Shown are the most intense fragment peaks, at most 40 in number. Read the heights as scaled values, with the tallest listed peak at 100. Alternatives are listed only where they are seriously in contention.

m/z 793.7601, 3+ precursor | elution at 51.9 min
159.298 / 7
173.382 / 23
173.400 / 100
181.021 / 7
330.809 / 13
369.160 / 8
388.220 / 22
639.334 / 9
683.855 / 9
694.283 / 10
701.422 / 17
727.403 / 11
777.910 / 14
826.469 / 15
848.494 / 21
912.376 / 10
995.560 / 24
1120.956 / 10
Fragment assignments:
| m/z | ion |
|---|---|
| 388.220 | y4 |
| 701.422 | y7 +SIL |
| 848.494 | y8 +F |
| 995.560 | y9 +F |
| 727.403 | b7 |
| 826.469 | b8 +V |
Ranked matches:
1. TAALLEQVPGMTTAFFSILSPGK (prob. 90%)
Monoisotopic mass: 2378.2556 Da
Share of listed intensity explained: 33%
Bond coverage: 6 of 22
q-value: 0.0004
Precursor neutral mass: 2378.258 Da

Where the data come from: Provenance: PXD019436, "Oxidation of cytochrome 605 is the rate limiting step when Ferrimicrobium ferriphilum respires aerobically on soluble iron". The sample was prepared from Ferrimicrobium acidiphilum DSM 19497. Sample conditions: run type: fraction series; strain: DSM 19497; material: cells; fraction: basic reverse phase fraction 09. Digest: trypsin. Run on Orbitrap Fusion, fragmented with HCD.